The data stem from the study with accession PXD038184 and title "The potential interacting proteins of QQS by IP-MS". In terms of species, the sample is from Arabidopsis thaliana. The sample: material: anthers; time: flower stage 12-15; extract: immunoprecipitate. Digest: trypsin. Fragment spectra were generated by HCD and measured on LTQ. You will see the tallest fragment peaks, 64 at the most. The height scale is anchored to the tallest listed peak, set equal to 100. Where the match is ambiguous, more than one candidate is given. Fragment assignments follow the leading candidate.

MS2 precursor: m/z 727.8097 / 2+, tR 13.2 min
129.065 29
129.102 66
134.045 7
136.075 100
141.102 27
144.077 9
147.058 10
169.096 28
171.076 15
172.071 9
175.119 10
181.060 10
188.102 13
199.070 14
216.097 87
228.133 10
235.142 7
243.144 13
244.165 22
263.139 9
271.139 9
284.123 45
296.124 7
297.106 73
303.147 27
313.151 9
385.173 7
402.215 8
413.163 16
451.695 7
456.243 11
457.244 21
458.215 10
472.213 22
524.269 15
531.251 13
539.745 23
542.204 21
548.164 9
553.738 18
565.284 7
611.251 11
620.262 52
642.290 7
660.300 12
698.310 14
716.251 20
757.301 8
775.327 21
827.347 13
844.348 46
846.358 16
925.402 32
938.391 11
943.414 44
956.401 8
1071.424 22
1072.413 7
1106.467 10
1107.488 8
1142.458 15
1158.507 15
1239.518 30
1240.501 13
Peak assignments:
- 134.045: y_1
- 297.106: y_2
- 524.269: y_4
- 698.310: y_5
- 827.347: y_6
- 956.401: y_7
- 1071.424: y_8
- 1142.458: y_9
- 1239.518: y_10
- 620.262: y_10^2
- 216.097: b_2
- 313.151: b_3
- 757.301: b_7
- 1158.507: b_10
- 938.391: y_7-H2O
- 611.251: y_10-H2O^2
- 199.070: b_2-NH3
- 296.124: b_3-NH3
- 188.102: a_2
- 141.102: int PA-CO
- 169.096: int PA
- 235.142: int VY-CO
- 263.139: int VY
- 284.123: int PAD
- 303.147: int C(pam)K
- 402.215: int C(pam)KV
- 413.163: int PADE
- 542.204: int PADEE
- 548.164: int DEEC(pam)
- 716.251: int PADEEC(pam)
- 136.075: immonium Y
Match: TNPADEEC(pam)KVYD
Est. probability: 0.90
Modified residues: propionamide on C8; Precursor error: +1.2 ppm; Share of listed intensity explained: 57%; Precursor neutral mass: 1453.605 Da